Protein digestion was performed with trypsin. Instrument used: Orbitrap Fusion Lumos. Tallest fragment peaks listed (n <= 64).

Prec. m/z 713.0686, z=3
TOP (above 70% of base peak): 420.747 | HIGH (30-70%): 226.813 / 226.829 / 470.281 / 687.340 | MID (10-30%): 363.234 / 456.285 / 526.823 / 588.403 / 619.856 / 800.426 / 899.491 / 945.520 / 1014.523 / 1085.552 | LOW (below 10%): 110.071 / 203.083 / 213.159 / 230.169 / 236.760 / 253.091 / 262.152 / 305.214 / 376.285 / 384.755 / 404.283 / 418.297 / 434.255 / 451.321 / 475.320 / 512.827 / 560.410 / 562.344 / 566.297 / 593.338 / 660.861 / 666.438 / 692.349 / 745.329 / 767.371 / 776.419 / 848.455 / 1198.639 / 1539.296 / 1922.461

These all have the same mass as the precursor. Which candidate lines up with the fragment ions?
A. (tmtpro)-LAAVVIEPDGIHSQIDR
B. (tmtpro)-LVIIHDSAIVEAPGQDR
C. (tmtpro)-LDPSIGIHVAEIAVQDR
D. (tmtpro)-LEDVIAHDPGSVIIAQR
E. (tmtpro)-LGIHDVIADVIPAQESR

(E)
The b and y ion matches total 1 for A, 1 for B, 1 for C, 1 for D and 16 for E.

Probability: 99%
Assignments:
262.152 → y2
687.340 → y6
800.426 → y7
899.491 → y8
1014.523 → y9
1085.552 → y10
1198.639 → y11
418.297 → b1
475.320 → b2
588.403 → b3
363.234 → b4²⁺
420.747 → b5²⁺
470.281 → b6²⁺
526.823 → b7²⁺
562.344 → b8²⁺
619.856 → b9²⁺
560.410 → a3
213.159 → int. VI
253.091 → int. HD
110.071 → H immonium
305.214 → tag ion